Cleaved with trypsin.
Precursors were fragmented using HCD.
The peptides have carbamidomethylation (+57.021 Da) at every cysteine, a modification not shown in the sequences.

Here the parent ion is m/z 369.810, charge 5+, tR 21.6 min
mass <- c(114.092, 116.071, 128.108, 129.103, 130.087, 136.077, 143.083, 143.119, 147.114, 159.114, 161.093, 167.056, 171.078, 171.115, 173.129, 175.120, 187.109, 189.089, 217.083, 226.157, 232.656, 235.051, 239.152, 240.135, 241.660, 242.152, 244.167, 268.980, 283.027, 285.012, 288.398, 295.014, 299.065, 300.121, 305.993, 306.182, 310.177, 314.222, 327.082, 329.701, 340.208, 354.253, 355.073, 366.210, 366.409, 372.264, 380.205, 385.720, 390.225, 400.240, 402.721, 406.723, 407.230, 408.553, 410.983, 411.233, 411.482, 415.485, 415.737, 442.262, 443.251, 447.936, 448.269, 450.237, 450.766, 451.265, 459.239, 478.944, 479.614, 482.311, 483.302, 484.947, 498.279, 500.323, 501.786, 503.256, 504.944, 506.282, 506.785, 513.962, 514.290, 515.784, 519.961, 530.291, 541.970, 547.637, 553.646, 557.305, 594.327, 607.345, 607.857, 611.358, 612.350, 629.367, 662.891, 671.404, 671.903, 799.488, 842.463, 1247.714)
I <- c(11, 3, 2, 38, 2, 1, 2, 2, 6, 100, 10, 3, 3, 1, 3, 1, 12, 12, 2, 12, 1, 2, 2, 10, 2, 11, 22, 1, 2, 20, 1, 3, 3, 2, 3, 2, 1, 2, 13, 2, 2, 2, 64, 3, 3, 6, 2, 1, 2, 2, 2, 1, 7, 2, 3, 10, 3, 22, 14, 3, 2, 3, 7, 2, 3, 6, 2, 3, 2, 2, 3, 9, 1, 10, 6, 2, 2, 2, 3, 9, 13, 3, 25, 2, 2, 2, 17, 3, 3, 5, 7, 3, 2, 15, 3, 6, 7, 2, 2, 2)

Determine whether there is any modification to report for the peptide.
No.

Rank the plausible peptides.
* SVTSEKGKQTGLEQKPK	0.99

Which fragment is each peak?
129.103,y1-H2O
130.087,y1-NH3
147.114,y1
159.114,a2
187.109,b2
226.157,y2-H2O
242.152,y4-NH3++
244.167,y2
306.182,y5-H2O++
314.222,int(KGK)
354.253,y3-H2O
366.210,p-H2O^5
366.409,p-NH3^5
372.264,y3
400.240,y7++
447.936,y12+++
450.766,y8++
482.311,y4-H2O
483.302,y4-NH3
500.323,y4
506.282,y9-NH3++
506.785,y9-NH3++ 13C
519.961,y14+++
553.646,y15+++
607.345,y11++
611.358,y5-H2O
629.367,y5
662.891,y12-NH3++
671.404,y12++
671.903,y12++ 13C

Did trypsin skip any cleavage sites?
The missed-cleavage count is 2, with no cut after K6 and K8.

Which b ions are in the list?
b2.

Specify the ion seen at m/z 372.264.
m/z 372.264: y3, the last 3 residues (KPK), charge 1+.

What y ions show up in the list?
y1, y2, y3, y4, y5, y7, y8, y11, y12, y14 and y15.